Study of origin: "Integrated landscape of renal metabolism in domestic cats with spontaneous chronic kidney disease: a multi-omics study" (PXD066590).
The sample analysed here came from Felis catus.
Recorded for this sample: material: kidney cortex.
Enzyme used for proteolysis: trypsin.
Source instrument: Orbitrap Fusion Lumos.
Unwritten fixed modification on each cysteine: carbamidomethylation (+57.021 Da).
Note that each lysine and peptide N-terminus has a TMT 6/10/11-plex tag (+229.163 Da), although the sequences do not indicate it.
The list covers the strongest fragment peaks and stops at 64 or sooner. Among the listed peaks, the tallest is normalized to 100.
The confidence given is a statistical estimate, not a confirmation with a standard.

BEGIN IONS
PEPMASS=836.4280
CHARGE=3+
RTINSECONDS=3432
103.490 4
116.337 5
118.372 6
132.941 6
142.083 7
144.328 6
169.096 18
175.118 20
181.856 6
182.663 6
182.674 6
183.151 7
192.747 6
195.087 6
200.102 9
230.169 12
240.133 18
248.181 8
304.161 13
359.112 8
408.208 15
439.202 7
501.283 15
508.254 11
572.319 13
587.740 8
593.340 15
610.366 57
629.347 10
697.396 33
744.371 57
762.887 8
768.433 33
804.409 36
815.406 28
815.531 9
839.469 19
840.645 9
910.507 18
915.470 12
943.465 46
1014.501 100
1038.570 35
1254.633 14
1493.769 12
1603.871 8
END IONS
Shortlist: {"AEAAGDAQAPAASEGAAAASPPQLR": "confident"}
Error: +0.3 ppm | Intensity explained: 74% | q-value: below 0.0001 | Source protein: Enoyl reductase (ER) domain-containing protein (VAT1, A0ABI7WPM1) | Location: 111-135 | Order not shown by the fragments: A1-A3, P10-A12, S13-E14, G15-A16, P21-L24
Annotated peaks: 175.118 [y1], 610.366 [y5], 697.396 [y6], 768.433 [y7], 839.469 [y8], 910.507 [y9], 1038.570 [y11], 1254.633 [y13], 1493.769 [y16], 501.283 [b3], 572.319 [b4], 629.347 [b5], 744.371 [b6], 815.406 [b7], 943.465 [b8], 1014.501 [b9], 593.340 [y5-NH3], 915.470 [a8], 169.096 [int AP], 200.102 [int AQ], 240.133 [int APA], 230.169 [whole tag]